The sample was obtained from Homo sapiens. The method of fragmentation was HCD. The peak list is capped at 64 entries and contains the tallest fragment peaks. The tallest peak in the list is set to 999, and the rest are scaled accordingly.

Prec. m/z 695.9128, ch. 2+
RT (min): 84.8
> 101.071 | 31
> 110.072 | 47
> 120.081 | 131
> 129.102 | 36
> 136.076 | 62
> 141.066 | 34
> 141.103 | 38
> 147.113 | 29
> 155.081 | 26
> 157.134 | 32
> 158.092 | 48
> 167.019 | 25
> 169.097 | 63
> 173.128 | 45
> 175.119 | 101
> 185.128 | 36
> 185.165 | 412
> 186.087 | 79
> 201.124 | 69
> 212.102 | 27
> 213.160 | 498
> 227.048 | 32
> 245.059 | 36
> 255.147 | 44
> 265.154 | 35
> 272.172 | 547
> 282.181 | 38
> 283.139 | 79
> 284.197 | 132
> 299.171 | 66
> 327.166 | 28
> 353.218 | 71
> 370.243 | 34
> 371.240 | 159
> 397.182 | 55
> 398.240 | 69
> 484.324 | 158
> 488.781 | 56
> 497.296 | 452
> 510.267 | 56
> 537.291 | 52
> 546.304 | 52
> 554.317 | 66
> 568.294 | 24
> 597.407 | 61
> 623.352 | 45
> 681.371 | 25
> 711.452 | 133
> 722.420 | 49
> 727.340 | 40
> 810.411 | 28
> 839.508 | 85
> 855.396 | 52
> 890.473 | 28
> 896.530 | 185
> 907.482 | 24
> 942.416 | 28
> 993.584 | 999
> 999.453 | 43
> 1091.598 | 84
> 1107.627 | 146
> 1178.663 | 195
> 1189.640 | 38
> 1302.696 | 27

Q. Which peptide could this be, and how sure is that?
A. VLANPGQNILVPR
ID confidence: confident, 99%

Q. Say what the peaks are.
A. 175.12: y1 +R, 272.17: y2 +P, 371.24: y3 +V, 484.32: y4 +L, 597.41: y5 +I, 711.45: y6 +N, 839.51: y7 +Q, 896.53: y8 +G, 993.58: y9 +P, 497.30: y9^2, 1107.63: y10 +N, 554.32: y10^2, 1178.66: y11 +A, 213.16: b2 +VL, 284.20: b3 +A, 398.24: b4 +N, 158.09: y1-NH3, 255.15: y2-NH3, 488.78: y9-NH3^2, 890.47: b9-NH3, 185.17: a2, 370.24: a4, 155.08: internal-PG, 157.13: internal-LA-CO, 185.13: internal-LA, 186.09: internal-AN, 212.10: internal-NP, 283.14: internal-ANP, 299.17: internal-LAN, 397.18: internal-NPGQ, 510.27: internal-PGQNI, 623.35: internal-PGQNIL, 101.07: Imm-Q

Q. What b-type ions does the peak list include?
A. b2, b3 and b4.

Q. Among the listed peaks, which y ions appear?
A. y1, y2, y3, y4, y5, y6, y7, y8, y9, y10 and y11.

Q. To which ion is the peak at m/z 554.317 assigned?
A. Assignment for m/z 554.317: y10^2, i.e. the last 10 residues (NPGQNILVPR), charge 2+.

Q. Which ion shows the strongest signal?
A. For m/z 993.584, the assignment is y9: the last 9 residues (PGQNILVPR), charge 1+.